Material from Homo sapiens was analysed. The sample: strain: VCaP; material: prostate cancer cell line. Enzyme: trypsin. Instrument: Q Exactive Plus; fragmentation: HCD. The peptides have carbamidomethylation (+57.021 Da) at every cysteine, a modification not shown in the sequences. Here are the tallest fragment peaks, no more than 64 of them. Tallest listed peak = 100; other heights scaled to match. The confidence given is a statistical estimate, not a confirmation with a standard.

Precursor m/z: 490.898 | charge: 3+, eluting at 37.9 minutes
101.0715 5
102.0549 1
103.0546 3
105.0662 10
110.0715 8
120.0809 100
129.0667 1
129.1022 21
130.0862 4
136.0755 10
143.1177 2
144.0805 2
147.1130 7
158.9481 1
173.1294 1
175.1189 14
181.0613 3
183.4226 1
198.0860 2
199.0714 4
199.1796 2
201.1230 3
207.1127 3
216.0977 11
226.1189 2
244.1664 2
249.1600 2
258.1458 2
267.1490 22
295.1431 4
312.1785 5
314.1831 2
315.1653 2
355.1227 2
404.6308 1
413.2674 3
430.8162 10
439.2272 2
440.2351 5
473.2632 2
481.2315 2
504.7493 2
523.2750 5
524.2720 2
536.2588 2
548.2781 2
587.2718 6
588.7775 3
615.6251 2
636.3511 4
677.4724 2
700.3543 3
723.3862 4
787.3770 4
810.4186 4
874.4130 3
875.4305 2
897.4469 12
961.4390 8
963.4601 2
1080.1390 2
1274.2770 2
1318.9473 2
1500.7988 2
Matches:
1. FFSQSSSLM(ox)QHR	0.99
Mods: oxidation on M9
Matched intensity: 64%
Bonds covered: 9 of 11
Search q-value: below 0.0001
Order not shown by the fragments: S3-Q4
Assignments:
101.0715,immonium Q
110.0715,immonium H
120.0809,immonium F
173.1294,internal SL-CO
175.1189,y1
198.0860,internal SQ-H2O
201.1230,internal SL
216.0977,internal SQ
267.1490,a2
295.1431,b2
312.1785,y2
440.2351,y3
481.2315,y8++
523.2750,y4-CH4SO
536.2588,y9-H2O++
587.2718,y4
588.7775,y10++
700.3543,y5
723.3862,y6-CH4SO
787.3770,y6
810.4186,y7-CH4SO
874.4130,y7
897.4469,y8-CH4SO
961.4390,y8